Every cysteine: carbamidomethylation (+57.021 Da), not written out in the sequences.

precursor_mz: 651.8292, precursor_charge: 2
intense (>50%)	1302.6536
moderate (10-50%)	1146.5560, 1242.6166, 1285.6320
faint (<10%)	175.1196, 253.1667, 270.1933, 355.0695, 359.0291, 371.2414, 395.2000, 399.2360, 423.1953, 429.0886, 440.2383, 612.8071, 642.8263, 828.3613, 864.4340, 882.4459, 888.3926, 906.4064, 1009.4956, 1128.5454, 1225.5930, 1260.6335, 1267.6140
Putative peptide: LREEIAEQHR, carrying a sodium ion in place of a proton (+21.982 Da) at an undetermined site (40%)
Matched peaks:
y1	175.1196
b2-NH3	253.1667
b2	270.1933
a3	371.2414
b3	399.2360
y3	440.2383
prec-H2O^2	642.8263
b9	1128.5454
prec	1302.6536

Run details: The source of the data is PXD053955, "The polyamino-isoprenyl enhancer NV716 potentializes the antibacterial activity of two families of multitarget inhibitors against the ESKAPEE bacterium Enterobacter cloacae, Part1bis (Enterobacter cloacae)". This one is from Enterobacter cloacae. Sample details: strain: ATCC 23355; material: cell lysate; extract: streptavidin enrichment of click-labelled proteins. Enzyme: trypsin. Recorded on Q Exactive Plus. These are deconvoluted peaks, so an ion of higher charge, the precursor included, can appear at its 1+ m/z.